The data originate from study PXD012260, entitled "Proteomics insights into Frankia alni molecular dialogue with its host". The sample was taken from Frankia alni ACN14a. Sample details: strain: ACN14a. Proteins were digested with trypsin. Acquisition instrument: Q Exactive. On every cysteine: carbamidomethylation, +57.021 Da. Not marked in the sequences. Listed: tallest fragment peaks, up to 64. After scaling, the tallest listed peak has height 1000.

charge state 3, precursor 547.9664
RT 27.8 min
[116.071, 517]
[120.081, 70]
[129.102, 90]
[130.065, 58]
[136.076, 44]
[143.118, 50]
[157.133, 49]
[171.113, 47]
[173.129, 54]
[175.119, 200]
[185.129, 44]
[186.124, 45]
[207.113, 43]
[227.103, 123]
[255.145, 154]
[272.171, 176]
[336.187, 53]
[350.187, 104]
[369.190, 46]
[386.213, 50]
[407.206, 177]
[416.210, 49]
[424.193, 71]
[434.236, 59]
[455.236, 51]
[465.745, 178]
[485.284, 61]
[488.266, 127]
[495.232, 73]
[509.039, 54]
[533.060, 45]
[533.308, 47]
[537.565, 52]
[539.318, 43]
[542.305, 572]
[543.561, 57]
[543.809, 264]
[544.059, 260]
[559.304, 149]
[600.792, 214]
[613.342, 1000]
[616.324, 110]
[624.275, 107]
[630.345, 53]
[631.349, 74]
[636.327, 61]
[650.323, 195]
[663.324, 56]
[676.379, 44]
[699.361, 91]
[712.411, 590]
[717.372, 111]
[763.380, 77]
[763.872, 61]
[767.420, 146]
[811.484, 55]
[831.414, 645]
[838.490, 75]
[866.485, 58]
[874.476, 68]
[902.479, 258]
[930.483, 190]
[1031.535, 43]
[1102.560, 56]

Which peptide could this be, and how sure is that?
RM(+15.99)LAAGTNVVAGVNPR
Certainty: 99%

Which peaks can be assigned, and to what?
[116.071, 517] unknown
[120.081, 70] unknown
[129.102, 90] unknown
[130.065, 58] unknown
[136.076, 44] unknown
[143.118, 50] int. VA-CO
[157.133, 49] int. LA-CO
[171.113, 47] int. VA
[173.129, 54] unknown
[175.119, 200] y1
[185.129, 44] int. LA
[186.124, 45] unknown
[207.113, 43] unknown
[227.103, 123] unknown
[255.145, 154] y2-NH3
[272.171, 176] y2
[336.187, 53] unknown
[350.187, 104] b7-H2O^2
[369.190, 46] y3-NH3
[386.213, 50] y3
[407.206, 177] b8-H2O^2
[416.210, 49] b8^2
[424.193, 71] unknown
[434.236, 59] unknown
[455.236, 51] unknown
[465.745, 178] b9^2
[485.284, 61] y4
[488.266, 127] b4
[495.232, 73] unknown
[509.039, 54] unknown
[533.060, 45] unknown
[533.308, 47] unknown
[537.565, 52] unknown
[539.318, 43] unknown
[542.305, 572] y5
[543.561, 57] unknown
[543.809, 264] unknown
[544.059, 260] unknown
[559.304, 149] b5
[600.792, 214] unknown
[613.342, 1000] y6
[616.324, 110] b6
[624.275, 107] unknown
[630.345, 53] unknown
[631.349, 74] unknown
[636.327, 61] unknown
[650.323, 195] unknown
[663.324, 56] unknown
[676.379, 44] unknown
[699.361, 91] b7-H2O
[712.411, 590] y7
[717.372, 111] b7
[763.380, 77] unknown
[763.872, 61] unknown
[767.420, 146] b8-CH4SO
[811.484, 55] y8
[831.414, 645] b8
[838.490, 75] unknown
[866.485, 58] b9-CH4SO
[874.476, 68] unknown
[902.479, 258] unknown
[930.483, 190] b9
[1031.535, 43] unknown
[1102.560, 56] unknown